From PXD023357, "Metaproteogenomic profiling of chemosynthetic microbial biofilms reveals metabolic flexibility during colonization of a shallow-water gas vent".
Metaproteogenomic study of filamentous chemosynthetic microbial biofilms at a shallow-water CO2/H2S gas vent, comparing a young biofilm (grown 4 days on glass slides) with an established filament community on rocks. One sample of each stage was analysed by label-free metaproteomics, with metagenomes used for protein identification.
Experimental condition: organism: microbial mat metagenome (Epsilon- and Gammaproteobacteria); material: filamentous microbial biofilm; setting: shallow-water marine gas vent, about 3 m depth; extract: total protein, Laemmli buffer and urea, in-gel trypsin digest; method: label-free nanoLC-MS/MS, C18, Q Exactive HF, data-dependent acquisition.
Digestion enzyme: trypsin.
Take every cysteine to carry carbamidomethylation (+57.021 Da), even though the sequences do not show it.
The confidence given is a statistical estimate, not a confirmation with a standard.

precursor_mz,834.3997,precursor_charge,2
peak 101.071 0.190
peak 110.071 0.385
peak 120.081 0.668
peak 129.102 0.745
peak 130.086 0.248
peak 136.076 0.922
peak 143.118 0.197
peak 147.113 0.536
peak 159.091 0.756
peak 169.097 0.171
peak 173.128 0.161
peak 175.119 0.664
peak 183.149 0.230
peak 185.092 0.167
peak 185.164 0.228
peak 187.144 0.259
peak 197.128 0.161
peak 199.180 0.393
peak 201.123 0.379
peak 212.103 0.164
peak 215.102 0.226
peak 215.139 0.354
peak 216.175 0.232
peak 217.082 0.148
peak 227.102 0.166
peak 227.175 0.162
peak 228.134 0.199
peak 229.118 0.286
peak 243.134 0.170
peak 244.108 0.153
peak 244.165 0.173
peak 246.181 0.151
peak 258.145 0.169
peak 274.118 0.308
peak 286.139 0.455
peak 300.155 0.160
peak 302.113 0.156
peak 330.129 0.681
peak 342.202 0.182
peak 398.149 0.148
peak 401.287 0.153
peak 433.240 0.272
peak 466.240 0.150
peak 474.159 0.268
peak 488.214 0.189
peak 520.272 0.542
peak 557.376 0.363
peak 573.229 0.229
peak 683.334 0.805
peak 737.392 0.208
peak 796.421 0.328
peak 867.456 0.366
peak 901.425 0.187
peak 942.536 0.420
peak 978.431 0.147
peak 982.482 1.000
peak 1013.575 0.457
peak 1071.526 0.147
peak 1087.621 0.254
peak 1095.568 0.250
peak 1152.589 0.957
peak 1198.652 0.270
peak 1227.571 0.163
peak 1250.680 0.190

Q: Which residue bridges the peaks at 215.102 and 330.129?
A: Here the gap is 115.027, a match for aspartate (D) with its residue mass of 115.027.

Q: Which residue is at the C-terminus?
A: Lysine (K).

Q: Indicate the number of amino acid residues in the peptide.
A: 15 amino acid residues.

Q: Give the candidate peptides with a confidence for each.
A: VDDWGIDAIYSGTQK
ID confidence: near certain

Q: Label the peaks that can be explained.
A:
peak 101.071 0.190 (imm. Q)
peak 110.071 0.385 (?)
peak 120.081 0.668 (?)
peak 129.102 0.745 (y1-H2O)
peak 130.086 0.248 (y1-NH3)
peak 136.076 0.922 (imm. Y)
peak 143.118 0.197 (?)
peak 147.113 0.536 (y1)
peak 159.091 0.756 (imm. W)
peak 169.097 0.171 (?)
peak 173.128 0.161 (?)
peak 175.119 0.664 (?)
peak 183.149 0.230 (?)
peak 185.092 0.167 (?)
peak 185.164 0.228 (?)
peak 187.144 0.259 (?)
peak 197.128 0.161 (?)
peak 199.180 0.393 (?)
peak 201.123 0.379 (internal-ID-CO)
peak 212.103 0.164 (?)
peak 215.102 0.226 (b2)
peak 215.139 0.354 (?)
peak 216.175 0.232 (?)
peak 217.082 0.148 (?)
peak 227.102 0.166 (?)
peak 227.175 0.162 (?)
peak 228.134 0.199 (?)
peak 229.118 0.286 (internal-ID)
peak 243.134 0.170 (?)
peak 244.108 0.153 (internal-WG)
peak 244.165 0.173 (?)
peak 246.181 0.151 (?)
peak 258.145 0.169 (y2-NH3)
peak 274.118 0.308 (internal-DW-CO)
peak 286.139 0.455 (internal-GID)
peak 300.155 0.160 (internal-IDA)
peak 302.113 0.156 (internal-DW)
peak 330.129 0.681 (b3)
peak 342.202 0.182 (?)
peak 398.149 0.148 (?)
peak 401.287 0.153 (?)
peak 433.240 0.272 (y4)
peak 466.240 0.150 (?)
peak 474.159 0.268 (internal-DDWG)
peak 488.214 0.189 (?)
peak 520.272 0.542 (y5)
peak 557.376 0.363 (?)
peak 573.229 0.229 (b5)
peak 683.334 0.805 (y6)
peak 737.392 0.208 (?)
peak 796.421 0.328 (y7)
peak 867.456 0.366 (y8)
peak 901.425 0.187 (?)
peak 942.536 0.420 (?)
peak 978.431 0.147 (?)
peak 982.482 1.000 (y9)
peak 1013.575 0.457 (?)
peak 1071.526 0.147 (?)
peak 1087.621 0.254 (?)
peak 1095.568 0.250 (y10)
peak 1152.589 0.957 (y11)
peak 1198.652 0.270 (?)
peak 1227.571 0.163 (?)
peak 1250.680 0.190 (?)